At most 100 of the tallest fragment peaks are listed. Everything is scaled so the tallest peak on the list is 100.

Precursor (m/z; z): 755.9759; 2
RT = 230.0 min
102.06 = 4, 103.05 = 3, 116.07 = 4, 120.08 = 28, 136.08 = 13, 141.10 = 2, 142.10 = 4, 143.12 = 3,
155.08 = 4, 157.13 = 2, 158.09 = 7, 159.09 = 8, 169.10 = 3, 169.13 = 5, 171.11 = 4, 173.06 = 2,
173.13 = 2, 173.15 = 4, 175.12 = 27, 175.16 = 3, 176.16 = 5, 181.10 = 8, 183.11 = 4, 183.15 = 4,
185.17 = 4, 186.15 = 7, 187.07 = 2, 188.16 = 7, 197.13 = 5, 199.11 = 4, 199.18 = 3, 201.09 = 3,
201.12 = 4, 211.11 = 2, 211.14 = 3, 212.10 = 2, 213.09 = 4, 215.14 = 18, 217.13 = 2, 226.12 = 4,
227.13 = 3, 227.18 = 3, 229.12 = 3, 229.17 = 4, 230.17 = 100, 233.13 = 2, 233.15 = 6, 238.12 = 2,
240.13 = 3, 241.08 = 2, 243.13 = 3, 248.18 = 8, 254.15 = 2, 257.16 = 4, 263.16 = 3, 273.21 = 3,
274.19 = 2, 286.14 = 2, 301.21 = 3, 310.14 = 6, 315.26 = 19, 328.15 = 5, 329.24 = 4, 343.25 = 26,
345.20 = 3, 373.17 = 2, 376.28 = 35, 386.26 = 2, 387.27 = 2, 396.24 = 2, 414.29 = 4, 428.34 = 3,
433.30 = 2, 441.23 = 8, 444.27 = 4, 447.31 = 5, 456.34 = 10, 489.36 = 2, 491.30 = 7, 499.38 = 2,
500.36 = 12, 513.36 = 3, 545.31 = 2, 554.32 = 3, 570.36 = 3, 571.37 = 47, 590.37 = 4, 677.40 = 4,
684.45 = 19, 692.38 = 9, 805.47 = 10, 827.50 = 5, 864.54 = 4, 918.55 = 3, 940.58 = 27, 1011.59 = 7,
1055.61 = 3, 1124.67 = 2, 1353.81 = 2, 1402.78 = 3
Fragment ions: {"175.12": "y1", "274.19": "y2", "387.27": "y3", "500.36": "y4", "827.50": "y7", "940.58": "y8", "1055.61": "y9", "343.25": "b1", "456.34": "b2", "571.37": "b3", "684.45": "b4", "1011.59": "b7", "1124.67": "b8", "158.09": "y1-NH3", "257.16": "y2-NH3", "864.54": "b6-H2O", "315.26": "a1", "428.34": "a2", "310.14": "internal-PTE-H2O", "328.15": "internal-PTE", "441.23": "internal-LPTE", "554.32": "internal-PTELL", "102.06": "immonium E", "230.17": "cleaved tag"}
Proposed peptide: (tmt)-LLDLPTELLVR (almost certain)
Modifications: a TMT 6/10/11-plex tag on the N-terminus; Molecular formula: C67[13C]4H124N15[15N]O19; Theoretical neutral mass: 1509.9333 Da; Error: +2.6 ppm; Matched intensity: 49%; Bonds covered: 8 of 10; Precursor neutral mass: 1509.937 Da; Residues the ladder does not order: P5-E7

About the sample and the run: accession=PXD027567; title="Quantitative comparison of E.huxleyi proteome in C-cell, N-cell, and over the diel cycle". Derived from Emiliania huxleyi. Peptides were produced with trypsin as the protease. MS2 spectra: HCD, acquired on Q Exactive HF.